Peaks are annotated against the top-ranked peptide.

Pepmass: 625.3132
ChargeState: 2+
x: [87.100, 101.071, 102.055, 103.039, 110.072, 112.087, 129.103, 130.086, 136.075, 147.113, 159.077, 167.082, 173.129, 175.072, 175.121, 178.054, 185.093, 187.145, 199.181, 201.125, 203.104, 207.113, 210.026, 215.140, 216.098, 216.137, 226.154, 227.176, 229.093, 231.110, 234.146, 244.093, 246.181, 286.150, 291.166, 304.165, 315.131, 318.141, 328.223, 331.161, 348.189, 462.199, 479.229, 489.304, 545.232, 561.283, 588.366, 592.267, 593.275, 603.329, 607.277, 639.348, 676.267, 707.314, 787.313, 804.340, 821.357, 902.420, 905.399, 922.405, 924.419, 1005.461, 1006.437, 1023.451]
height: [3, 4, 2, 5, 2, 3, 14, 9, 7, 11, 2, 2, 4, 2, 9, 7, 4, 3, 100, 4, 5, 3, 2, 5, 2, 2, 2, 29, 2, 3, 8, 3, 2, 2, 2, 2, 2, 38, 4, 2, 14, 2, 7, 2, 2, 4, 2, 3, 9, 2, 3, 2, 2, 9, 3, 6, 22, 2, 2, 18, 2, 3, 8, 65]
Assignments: y1 147.113, y2 234.146, y3 348.189, y4 479.229, y5 593.275, y6 707.314, y7 821.357, y8 922.405, y9 1023.451, b2 227.176, b3 328.223, y1-H2O 129.103, y1-NH3 130.086, y2-H2O 216.137, y3-NH3 331.161, y4-NH3 462.199, b6-H2O 639.348, a2 199.181, int. TT-H2O 185.093, int. IT-CO 187.145, int. TT 203.104, int. IT 215.140, int. TN 216.098, int. NN 229.093
Candidates:
1) IITTNNNMNSK (confidence 99%)
Mods: none
Formula: C50H88N16O19S
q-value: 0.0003
From protein: Regulatory protein ADR1 (ADR1, P07248)
Location: 68-78
Taxon: Saccharomyces cerevisiae
Order not fixed by the main ion series: none

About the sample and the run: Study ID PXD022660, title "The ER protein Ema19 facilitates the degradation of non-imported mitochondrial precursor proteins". The study's record names Chlamydomonas reinhardtii and Saccharomyces cerevisiae. The sample: material: cell lysate; medium: full medium with 2% glucose; extract: GFP-Trap co-immunoprecipitation, on-bead tryptic digest. Protein cleavage by trypsin. The data come from Q Exactive HF. Fragment m/z values are singly charged equivalents where a charge could be assigned, and as recorded otherwise.